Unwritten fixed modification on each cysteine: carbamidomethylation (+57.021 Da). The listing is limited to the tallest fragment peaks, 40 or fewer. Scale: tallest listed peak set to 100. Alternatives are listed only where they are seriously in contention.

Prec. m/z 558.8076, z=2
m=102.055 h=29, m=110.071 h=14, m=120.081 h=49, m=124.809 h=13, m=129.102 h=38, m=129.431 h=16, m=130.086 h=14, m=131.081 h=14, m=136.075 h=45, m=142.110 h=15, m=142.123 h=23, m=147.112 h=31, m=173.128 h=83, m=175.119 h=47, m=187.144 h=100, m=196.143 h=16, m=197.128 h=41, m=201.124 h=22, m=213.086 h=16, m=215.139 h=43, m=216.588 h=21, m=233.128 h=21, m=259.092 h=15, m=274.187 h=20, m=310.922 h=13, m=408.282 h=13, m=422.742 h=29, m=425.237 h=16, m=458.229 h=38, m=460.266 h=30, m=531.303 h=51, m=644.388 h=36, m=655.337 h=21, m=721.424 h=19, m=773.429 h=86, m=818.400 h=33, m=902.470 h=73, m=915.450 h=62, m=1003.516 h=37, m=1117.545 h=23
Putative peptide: LTEELAWVR
Certainty: near certain
PTMs: none
Calculated monoisotopic mass: 1115.5975 Da
Mass error: +2.8 ppm
Share of listed intensity explained: 46%
Cleavages seen: 8 of 8
Protein match: Energy-dependent translational throttle protein EttA (ettA, P9WQK3)
Position in protein: 266-274
Precursor neutral mass: 1115.601 Da
Stretches of unproven order: none
What each peak is: immonium E at 102.055; y(1) at 175.119; a(2) at 187.144; b(2)-H2O at 197.128; b(2) at 215.139; EE internal at 259.092; y(2) at 274.187; y(3) at 460.266; y(4) at 531.303; y(5) at 644.388; y(6) at 773.429; y(7) at 902.470; y(8) at 1003.516

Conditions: Organisms in this study: Homo sapiens and Mycobacterium tuberculosis H37Rv. Recorded for this sample: material: exhaled breath condensate; extract: total protein, trypsin digest. Digest: trypsin. Run on Q Exactive HF-X.